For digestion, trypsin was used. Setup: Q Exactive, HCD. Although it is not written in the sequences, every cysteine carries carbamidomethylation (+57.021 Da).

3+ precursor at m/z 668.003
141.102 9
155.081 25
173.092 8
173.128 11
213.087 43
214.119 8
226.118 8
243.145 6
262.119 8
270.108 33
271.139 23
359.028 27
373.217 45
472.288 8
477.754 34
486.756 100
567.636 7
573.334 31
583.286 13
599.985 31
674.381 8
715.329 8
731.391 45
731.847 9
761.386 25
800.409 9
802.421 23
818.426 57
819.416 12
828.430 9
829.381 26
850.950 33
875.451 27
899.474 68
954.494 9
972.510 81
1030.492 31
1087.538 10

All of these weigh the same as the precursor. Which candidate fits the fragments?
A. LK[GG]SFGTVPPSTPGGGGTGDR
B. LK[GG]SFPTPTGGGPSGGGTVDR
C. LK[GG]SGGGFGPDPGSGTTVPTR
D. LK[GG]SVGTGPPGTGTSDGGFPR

LK[GG]SGGGFGPDPGSGTTVPTR, labeled C. Matching the b and y ions to the spectrum gives 1 for A, 0 for B, 13 for C and 0 for D.

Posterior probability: 0.99
Annotated peaks:
- y3 +PTR, 373.217
- y4 +V, 472.288
- y5 +T, 573.334
- y6 +T, 674.381
- y7 +G, 731.391
- y9 +GS, 875.451
- y10 +P, 972.510
- y10^2, 486.756
- y11 +D, 1087.538
- b7, 761.386
- b8 +G, 818.426
- b10 +PD, 1030.492
- b15^2, 715.329
- y10-H2O, 954.494
- y10-H2O^2, 477.754
- b8-H2O, 800.409
- internal-GP, 155.081
- internal-PD, 213.087
- internal-GGF, 262.119
- internal-GPD, 270.108